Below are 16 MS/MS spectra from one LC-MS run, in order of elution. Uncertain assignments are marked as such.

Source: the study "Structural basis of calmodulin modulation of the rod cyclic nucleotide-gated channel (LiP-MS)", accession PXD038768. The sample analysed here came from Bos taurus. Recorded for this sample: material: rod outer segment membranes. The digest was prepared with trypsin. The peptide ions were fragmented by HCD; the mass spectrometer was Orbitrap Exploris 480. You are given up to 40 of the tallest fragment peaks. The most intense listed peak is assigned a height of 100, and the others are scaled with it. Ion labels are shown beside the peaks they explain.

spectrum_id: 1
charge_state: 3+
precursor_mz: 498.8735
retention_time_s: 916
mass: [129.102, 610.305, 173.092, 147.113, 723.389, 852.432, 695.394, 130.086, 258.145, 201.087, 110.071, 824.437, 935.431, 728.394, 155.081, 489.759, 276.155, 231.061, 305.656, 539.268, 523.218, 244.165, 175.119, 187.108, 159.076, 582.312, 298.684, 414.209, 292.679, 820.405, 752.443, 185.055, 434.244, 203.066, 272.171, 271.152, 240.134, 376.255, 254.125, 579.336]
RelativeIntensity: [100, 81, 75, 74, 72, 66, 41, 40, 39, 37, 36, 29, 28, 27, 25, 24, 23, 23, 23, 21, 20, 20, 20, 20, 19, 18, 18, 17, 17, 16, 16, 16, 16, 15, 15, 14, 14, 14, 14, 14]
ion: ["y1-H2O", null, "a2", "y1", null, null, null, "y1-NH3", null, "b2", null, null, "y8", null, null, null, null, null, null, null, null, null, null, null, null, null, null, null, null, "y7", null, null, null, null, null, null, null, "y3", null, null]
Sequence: AEDDEDDDVDTKK, probable

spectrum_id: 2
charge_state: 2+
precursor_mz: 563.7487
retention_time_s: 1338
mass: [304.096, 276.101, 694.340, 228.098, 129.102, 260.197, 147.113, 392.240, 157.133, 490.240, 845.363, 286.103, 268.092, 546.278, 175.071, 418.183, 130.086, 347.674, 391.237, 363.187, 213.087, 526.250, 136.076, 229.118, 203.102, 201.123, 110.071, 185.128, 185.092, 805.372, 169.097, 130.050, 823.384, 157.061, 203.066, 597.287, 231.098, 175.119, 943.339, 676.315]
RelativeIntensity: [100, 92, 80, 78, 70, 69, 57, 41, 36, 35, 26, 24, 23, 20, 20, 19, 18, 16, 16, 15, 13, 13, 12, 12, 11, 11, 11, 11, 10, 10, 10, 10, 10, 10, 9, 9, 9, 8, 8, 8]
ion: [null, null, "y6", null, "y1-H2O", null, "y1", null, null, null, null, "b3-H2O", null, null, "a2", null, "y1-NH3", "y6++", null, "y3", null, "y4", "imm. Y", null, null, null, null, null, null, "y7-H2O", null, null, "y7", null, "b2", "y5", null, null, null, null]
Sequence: DSTEPAYSEK, secure

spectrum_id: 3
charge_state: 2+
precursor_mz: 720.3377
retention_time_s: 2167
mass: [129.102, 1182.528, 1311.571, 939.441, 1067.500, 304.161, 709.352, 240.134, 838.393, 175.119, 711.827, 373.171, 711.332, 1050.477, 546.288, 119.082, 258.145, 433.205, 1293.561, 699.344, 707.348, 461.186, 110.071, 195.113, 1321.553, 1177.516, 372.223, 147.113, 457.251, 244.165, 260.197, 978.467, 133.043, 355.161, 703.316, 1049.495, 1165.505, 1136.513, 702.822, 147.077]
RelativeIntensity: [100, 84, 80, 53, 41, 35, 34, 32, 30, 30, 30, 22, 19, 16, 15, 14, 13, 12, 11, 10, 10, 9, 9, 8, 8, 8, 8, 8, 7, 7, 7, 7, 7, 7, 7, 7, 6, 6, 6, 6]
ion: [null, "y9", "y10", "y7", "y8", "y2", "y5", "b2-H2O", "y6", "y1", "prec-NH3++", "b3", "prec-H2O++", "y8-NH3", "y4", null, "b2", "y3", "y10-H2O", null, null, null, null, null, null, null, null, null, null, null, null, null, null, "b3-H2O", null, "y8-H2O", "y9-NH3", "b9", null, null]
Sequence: KEDQTEYLEER, secure

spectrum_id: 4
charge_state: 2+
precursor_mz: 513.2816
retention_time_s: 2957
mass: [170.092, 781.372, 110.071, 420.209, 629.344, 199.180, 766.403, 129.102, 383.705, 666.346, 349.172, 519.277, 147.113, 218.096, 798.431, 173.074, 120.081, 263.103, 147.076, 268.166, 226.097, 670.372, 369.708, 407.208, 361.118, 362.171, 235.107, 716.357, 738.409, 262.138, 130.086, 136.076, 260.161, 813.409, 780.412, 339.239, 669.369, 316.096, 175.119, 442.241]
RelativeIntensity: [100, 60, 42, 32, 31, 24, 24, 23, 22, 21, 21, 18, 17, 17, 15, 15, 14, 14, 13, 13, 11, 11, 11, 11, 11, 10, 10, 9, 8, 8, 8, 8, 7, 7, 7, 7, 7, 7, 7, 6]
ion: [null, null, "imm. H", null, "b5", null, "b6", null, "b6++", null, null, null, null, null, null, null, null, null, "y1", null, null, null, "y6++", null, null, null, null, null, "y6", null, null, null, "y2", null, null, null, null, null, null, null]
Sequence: MREIVHLQ, uncertain; MREIVHIQ, uncertain
The sequence fits with Ile and with Leu.

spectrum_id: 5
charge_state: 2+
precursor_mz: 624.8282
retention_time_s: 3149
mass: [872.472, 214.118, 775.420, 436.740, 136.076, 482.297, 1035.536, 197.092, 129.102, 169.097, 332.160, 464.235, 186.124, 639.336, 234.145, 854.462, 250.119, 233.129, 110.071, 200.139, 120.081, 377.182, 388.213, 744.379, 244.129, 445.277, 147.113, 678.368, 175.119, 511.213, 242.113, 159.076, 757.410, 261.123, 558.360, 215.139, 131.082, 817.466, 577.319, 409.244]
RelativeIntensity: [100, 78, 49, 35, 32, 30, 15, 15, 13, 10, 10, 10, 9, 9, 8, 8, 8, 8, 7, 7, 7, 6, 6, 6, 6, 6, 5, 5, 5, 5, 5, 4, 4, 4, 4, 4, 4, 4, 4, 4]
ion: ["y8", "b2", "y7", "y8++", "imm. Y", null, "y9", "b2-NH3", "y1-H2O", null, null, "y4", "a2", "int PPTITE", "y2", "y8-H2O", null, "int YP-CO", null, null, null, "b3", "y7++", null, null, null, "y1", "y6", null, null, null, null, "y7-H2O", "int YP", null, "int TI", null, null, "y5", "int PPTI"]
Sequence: VNYPPTITESK, secure

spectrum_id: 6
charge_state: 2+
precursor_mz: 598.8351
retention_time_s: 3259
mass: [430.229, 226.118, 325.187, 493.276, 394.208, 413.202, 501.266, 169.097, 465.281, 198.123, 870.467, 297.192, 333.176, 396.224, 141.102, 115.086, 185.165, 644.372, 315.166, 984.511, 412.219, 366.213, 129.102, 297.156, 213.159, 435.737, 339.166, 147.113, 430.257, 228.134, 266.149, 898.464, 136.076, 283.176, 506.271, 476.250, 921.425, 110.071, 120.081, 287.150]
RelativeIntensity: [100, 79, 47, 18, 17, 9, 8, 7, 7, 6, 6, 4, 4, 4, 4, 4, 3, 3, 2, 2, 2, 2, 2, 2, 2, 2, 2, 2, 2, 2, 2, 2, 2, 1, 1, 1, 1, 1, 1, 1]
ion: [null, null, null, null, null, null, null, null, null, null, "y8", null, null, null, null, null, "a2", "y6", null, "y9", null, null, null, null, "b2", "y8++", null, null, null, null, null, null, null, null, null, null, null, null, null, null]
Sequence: LVNPEGPTLTR, uncertain

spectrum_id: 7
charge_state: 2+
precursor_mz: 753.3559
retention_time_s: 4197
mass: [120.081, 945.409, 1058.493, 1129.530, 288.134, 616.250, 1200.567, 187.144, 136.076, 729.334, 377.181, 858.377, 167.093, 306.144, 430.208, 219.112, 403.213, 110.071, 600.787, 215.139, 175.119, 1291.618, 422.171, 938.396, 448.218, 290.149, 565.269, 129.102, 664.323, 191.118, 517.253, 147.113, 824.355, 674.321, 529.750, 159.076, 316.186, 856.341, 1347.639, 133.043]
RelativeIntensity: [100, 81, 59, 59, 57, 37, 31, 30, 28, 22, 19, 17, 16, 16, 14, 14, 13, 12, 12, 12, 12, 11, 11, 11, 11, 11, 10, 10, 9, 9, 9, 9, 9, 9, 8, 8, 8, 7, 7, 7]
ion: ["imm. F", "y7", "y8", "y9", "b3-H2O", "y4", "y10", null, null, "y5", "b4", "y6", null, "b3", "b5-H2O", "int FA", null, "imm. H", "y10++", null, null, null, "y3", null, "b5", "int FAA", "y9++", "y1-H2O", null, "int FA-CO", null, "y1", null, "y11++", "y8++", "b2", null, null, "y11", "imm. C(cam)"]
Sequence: GTFAALSELH[Carbamidomethyl]C[Carbamidomethyl]DK, probable

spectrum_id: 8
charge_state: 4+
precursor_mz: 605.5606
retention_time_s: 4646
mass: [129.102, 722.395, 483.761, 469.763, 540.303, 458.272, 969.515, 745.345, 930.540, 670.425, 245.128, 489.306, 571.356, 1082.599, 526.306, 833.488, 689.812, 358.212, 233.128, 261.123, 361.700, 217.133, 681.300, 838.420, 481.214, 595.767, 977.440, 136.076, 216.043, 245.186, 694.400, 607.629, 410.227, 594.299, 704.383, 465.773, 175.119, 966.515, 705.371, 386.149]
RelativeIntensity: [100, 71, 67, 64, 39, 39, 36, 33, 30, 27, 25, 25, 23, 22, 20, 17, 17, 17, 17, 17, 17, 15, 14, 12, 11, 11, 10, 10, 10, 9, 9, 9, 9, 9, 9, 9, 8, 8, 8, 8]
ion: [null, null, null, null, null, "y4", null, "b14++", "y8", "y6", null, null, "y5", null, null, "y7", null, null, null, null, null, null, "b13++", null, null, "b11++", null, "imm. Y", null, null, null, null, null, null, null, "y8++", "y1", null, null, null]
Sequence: M[Oxidation]NLGVGAYRD[Dehydrated]DNGKPYVLPSVR, outside chance; M[Oxidation]NLGVGAYRDD[Dehydrated]NGKPYVLPSVR, outside chance
The site of the modification is ambiguous.

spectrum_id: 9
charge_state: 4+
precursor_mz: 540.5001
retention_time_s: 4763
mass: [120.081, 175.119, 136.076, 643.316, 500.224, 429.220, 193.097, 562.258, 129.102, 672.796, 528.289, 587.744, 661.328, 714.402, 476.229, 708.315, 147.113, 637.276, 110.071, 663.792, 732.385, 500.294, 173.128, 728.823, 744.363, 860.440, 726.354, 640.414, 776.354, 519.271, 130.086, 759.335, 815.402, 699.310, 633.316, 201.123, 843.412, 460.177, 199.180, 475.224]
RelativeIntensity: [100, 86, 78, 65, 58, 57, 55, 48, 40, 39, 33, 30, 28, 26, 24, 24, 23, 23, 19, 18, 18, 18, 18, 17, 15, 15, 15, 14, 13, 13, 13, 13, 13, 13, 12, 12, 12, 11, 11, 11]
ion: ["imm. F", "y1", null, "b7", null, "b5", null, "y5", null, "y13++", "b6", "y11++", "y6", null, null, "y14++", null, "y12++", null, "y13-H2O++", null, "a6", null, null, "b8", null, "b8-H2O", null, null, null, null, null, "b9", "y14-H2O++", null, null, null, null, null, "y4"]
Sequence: RGTGGVDTAAVGGVFDVSNADR with a calcium ion in place of two protons (+37.947 Da); the site is not settled, probable

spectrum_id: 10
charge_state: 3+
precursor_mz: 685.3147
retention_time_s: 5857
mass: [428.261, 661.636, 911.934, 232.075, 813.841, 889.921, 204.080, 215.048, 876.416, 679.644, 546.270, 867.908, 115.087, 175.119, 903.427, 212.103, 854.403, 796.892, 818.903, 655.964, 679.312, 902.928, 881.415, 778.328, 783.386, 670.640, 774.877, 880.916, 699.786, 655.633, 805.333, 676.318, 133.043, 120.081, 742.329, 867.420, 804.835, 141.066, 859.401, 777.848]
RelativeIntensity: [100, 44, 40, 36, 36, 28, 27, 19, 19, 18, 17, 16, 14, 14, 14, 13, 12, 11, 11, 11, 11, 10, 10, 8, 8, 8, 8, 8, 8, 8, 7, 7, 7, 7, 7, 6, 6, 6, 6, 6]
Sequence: no peptide assigned

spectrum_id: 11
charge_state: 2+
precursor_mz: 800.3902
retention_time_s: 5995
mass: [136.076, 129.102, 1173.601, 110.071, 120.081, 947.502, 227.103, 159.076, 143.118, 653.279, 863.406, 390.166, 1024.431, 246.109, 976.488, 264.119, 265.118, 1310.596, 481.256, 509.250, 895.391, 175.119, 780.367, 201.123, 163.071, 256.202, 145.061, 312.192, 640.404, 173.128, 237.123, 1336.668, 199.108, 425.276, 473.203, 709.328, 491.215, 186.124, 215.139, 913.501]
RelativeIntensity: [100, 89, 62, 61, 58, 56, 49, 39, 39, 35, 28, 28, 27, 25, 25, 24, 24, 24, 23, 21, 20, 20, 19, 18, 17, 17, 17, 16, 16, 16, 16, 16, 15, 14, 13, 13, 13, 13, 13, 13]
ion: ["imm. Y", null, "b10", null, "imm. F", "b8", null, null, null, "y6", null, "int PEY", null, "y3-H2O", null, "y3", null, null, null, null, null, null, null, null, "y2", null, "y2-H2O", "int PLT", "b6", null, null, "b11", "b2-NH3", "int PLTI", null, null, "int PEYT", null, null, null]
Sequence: KSPLTIC[Carbamidomethyl]FPEYTGS, probable

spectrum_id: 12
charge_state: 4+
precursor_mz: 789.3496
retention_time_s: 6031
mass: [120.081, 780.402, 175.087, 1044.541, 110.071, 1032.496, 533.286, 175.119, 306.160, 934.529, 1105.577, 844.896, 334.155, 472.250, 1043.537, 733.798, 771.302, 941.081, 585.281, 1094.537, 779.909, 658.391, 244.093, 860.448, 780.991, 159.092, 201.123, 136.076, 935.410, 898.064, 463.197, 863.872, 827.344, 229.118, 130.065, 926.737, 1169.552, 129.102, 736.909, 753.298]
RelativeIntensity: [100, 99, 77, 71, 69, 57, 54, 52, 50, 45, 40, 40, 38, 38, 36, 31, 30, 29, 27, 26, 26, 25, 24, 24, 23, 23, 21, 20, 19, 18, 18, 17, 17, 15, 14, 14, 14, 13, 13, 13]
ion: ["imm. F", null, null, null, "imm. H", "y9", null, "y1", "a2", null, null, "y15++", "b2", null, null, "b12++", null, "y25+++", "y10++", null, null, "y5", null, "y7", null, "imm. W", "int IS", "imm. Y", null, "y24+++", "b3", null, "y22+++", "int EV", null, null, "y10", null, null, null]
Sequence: FWEVISDEHGIDPTGTYHGDSDLQLER + a potassium ion in place of a proton (+37.956 Da) (site open), uncertain

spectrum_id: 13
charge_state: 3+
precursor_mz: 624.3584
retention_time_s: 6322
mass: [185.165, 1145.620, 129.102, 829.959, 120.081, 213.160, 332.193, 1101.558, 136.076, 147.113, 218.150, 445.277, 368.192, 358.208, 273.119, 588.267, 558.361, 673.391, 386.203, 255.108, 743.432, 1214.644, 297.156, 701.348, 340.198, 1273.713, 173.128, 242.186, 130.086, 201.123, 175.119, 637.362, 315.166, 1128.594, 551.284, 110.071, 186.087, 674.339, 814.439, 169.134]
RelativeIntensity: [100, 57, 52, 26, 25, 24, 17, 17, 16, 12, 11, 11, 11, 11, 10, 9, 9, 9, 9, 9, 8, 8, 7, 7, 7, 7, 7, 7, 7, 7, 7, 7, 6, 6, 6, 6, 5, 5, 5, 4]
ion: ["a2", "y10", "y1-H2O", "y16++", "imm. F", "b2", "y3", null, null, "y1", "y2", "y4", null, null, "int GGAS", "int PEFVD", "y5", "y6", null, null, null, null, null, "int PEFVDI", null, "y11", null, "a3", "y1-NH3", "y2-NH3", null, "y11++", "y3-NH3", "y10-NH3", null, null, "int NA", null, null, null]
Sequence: LVGGASLKPEFVDIINAK, secure

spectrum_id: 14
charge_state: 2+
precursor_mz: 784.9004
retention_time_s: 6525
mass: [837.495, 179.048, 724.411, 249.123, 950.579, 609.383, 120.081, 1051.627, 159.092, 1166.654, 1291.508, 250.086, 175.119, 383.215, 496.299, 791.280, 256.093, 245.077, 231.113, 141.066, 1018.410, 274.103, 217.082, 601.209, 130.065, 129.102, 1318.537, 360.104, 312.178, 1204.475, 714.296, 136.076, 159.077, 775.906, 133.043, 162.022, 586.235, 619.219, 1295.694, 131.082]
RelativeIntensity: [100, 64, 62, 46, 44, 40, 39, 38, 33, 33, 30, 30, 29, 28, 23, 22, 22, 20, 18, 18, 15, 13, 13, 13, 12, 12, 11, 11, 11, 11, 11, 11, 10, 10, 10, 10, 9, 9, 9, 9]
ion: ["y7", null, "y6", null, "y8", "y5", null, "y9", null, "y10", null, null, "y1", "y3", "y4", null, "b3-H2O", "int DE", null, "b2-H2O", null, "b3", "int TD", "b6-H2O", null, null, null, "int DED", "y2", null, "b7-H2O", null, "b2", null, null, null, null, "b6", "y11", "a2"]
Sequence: GTDEDTIIDIIAHR, secure

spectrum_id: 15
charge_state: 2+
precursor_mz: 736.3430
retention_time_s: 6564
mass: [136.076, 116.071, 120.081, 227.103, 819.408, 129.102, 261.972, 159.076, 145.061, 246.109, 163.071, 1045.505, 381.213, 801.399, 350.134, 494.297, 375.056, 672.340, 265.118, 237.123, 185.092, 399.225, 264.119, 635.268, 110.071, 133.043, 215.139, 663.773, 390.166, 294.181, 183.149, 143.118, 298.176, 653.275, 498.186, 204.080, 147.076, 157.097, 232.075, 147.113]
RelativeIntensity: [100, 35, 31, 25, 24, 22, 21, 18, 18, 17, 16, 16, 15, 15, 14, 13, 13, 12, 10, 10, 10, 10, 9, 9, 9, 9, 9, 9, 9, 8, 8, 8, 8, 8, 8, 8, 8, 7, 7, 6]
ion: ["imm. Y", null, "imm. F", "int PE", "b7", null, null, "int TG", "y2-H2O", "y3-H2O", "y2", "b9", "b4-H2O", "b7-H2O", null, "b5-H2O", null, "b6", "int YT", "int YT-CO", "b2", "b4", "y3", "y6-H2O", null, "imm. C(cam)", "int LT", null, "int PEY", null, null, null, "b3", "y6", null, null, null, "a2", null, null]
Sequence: SPLTIC[Carbamidomethyl]FPEYTGS, secure

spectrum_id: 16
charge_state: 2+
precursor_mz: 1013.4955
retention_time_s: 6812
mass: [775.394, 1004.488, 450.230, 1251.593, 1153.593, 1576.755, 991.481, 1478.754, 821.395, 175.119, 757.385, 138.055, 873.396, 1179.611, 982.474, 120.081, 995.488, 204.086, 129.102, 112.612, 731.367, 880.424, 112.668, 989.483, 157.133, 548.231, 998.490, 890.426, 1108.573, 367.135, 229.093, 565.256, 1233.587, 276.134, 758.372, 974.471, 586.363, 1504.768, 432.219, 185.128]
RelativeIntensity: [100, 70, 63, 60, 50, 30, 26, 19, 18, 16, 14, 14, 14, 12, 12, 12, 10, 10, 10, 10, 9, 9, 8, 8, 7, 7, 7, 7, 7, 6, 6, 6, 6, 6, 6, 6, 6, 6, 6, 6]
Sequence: unassigned